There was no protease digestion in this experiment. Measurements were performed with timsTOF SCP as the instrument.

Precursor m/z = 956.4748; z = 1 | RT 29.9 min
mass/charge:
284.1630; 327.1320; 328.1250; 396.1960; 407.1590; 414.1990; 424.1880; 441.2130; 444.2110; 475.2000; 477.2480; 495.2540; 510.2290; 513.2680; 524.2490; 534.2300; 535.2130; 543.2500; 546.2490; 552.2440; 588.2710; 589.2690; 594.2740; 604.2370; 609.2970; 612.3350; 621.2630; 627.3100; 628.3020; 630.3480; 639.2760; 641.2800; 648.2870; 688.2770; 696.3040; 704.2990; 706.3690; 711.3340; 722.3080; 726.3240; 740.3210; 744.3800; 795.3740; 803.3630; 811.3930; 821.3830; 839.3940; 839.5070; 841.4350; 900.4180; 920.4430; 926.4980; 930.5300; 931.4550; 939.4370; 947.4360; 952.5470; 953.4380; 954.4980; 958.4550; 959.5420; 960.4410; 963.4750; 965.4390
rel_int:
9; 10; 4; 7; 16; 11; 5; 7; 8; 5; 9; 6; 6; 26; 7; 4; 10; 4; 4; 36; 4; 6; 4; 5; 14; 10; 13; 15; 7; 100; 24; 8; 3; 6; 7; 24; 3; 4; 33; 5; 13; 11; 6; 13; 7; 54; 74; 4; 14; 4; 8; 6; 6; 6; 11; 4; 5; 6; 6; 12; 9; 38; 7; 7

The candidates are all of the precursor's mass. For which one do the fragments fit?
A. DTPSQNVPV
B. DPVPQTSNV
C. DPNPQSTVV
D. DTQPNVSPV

Answer: C
Matched b and y fragment ions: 2 for A, 3 for B, 8 for C and 3 for D.

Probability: 99%
Peak identities:
630.35 → y6
841.44 → y8
327.13 → b3
424.19 → b4
552.24 → b5
639.28 → b6
740.32 → b7
839.39 → b8
612.34 → y6-H2O
407.16 → b4-NH3
534.23 → b5-H2O
535.21 → b5-NH3
621.26 → b6-H2O
722.31 → b7-H2O
821.38 → b8-H2O
396.20 → a4
524.25 → a5
811.39 → a8
939.44 → precursor-NH3
414.20 → internal PQST
513.27 → internal PQSTV